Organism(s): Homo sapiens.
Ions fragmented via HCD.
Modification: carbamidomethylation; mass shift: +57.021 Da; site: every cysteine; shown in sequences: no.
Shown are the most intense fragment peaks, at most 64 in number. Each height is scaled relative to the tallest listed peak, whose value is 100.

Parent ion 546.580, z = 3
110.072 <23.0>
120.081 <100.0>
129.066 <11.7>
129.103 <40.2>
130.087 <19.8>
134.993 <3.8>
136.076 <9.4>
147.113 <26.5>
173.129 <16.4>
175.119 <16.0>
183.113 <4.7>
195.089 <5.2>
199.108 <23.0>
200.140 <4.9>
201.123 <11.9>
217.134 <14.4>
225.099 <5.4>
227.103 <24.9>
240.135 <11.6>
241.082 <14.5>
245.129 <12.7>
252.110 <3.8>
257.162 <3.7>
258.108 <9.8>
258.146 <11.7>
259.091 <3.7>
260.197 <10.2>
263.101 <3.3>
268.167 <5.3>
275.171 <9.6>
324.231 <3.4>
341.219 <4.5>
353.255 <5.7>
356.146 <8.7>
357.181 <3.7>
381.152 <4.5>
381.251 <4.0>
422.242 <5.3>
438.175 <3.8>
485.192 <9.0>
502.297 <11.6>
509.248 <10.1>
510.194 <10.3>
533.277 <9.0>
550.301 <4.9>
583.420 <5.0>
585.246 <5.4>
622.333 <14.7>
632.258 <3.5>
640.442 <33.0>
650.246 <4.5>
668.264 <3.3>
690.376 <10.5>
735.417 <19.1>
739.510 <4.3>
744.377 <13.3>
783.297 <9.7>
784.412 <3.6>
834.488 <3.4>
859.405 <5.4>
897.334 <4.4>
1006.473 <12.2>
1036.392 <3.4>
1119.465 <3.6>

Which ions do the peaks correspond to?
147.113 -> y(1) +K, 275.171 -> y(2) +Q, 422.242 -> y(3) +F, 550.301 -> y(4) +Q, 744.377 -> y(6) +GH, 859.405 -> y(7) +D, 1006.473 -> y(8) +F, 245.129 -> b(2) +FP, 632.258 -> b(5) +EEE, 129.103 -> y(1)-H2O, 130.087 -> y(1)-NH3, 257.162 -> y(2)-H2O, 258.146 -> y(2)-NH3, 533.277 -> y(4)-NH3, 217.134 -> a(2), 356.146 -> internal PEE, 438.175 -> internal DGHQ, 485.192 -> internal PEEE, 110.072 -> immonium H, 120.081 -> immonium F

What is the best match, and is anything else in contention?
FPEEEFDGHQFQK
Probability correct: 99%

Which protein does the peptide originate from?
Interferon alpha-4 (IFNA4, P05014), residues 61 to 73 (not unique: other genes encoding it, 1).